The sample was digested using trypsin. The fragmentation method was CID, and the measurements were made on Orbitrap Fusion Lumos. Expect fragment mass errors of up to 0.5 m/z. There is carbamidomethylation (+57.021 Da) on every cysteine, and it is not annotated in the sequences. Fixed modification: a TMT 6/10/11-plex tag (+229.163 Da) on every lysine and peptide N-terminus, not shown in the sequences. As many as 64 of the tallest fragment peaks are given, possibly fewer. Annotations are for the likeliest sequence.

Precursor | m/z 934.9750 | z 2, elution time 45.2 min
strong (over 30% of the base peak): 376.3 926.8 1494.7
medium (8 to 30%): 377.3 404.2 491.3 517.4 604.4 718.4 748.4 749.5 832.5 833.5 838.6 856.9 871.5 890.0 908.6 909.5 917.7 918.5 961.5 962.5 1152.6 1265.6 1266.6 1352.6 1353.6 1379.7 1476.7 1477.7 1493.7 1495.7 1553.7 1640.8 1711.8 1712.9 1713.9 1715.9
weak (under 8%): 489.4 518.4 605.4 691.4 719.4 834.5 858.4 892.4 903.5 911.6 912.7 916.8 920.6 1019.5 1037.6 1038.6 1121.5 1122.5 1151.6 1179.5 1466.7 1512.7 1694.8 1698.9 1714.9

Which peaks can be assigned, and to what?
491.3 = y2 | 691.4 = y4 | 748.4 = y5 | 908.6 = y6 | 1037.6 = y7 | 1151.6 = y8 | 1352.6 = y10 | 404.2 = b2 | 517.4 = b3 | 718.4 = b5 | 832.5 = b6 | 961.5 = b7 | 1121.5 = b8 | 1493.7 = b12 | 1019.5 = y7-H2O | 1476.7 = b12-NH3 | 489.4 = a3 | 376.3 = a2 or y1 | 604.4 = b4 or y3 | 1265.6 = b10 or y9 | 719.4 = b5 13C

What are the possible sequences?
SSLSNNECGSLDK [99%]

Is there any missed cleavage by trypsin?
Zero.